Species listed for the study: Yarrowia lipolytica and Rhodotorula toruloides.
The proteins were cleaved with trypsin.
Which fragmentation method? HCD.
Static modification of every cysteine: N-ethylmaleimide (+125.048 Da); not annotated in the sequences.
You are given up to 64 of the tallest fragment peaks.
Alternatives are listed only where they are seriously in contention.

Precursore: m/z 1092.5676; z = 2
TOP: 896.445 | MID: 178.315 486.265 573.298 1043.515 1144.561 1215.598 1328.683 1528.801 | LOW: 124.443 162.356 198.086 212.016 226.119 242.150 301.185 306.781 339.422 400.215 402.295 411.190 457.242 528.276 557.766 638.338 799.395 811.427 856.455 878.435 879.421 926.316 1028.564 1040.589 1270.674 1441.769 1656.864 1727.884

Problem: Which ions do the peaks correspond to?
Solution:
- y4+, 486.265
- y5+ +S, 573.298
- y7+ +PE, 799.395
- y8+ +P, 896.445
- y9+ +F, 1043.515
- y10+ +T, 1144.561
- y11+ +A, 1215.598
- y12+ +L, 1328.683
- y13+ +I, 1441.769
- y14+ +S, 1528.801
- y15+ +Q, 1656.864
- y16+ +A, 1727.884
- b5+, 457.242
- b6+ +A, 528.276
- b9+ +QSI, 856.455
- y8-H2O+, 878.435
- y8-NH3+, 879.421
- b3-H2O+, 198.086
- b13-H2O+, 1270.674
- int LQ, 242.150
- int PPES, 411.190

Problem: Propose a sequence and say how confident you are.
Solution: GSALQAQSILATFPPESPNQK (prob. 99%)

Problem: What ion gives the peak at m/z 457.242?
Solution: mz=457.242; ion=b5+; description=the first 5 residues (GSALQ), charge 1+

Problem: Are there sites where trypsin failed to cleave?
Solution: No missed sites.

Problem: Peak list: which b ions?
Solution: b5, b6 and b9.